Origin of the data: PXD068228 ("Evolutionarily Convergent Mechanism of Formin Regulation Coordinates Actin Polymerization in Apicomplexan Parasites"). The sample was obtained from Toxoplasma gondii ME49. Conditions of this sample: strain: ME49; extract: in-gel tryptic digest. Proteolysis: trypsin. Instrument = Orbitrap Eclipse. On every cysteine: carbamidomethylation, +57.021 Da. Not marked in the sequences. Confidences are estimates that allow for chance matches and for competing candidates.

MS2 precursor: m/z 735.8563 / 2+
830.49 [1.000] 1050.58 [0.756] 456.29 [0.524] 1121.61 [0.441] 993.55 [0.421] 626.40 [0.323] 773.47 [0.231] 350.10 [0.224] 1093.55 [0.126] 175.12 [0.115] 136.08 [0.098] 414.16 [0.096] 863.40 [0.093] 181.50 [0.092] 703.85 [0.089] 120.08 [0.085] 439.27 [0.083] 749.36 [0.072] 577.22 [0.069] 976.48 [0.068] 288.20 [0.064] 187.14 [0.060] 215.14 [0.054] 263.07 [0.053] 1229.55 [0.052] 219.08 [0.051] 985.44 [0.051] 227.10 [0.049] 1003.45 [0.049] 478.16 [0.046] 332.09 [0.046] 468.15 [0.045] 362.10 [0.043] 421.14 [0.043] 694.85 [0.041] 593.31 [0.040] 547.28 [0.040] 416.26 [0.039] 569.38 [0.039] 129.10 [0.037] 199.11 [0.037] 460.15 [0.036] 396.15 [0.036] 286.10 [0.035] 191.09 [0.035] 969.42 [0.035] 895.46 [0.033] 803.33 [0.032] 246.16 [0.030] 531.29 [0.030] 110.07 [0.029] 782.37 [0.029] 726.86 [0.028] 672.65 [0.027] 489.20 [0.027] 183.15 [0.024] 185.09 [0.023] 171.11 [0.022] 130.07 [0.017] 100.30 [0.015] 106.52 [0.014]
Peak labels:
ion	m/z
y1	175.12
y2	246.16
y4	456.29
y5	569.38
y6	626.40
y7	773.47
y8	830.49
y9	993.55
y10	1050.58
y11	1121.61
b3	350.10
b4	421.14
b5	478.16
y4-NH3	439.27
b3-CH4SO	286.10
b3-H2O	332.09
b5-CH4SO	414.16
b5-H2O	460.15
b6-CH4SO	577.22
GL internal	171.11
M[Oxidation]A-CO internal	191.09
M[Oxidation]A internal	219.08
DM[Oxidation] internal	263.07
F immonium	120.08
Y immonium	136.08
Likeliest peptide: SDM[Oxidation]AGYGFGLPLAR
Assignment confidence: 99%
Mods: oxidation on M3 | Calculated monoisotopic mass: 1469.6973 Da | Mass error: +0.5 ppm | Intensity explained: 75% | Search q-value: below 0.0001 | Protein match: Protein-serine/threonine kinase (TGME49_318560, A0A125YPJ8) | Position in protein: 403-416 | Taxon: Toxoplasma gondii | Residues the ladder does not order: S1-M3, P11-L12
Further peaks fit a co-eluting peptide: IFCMHGGLSPELNSMDQIR/3 at m/z 735.68, with y2 288.20, y3 416.26, y4 531.29, y6 749.36, b7 803.33, y7 863.40, b9 1003.45, b11 1229.55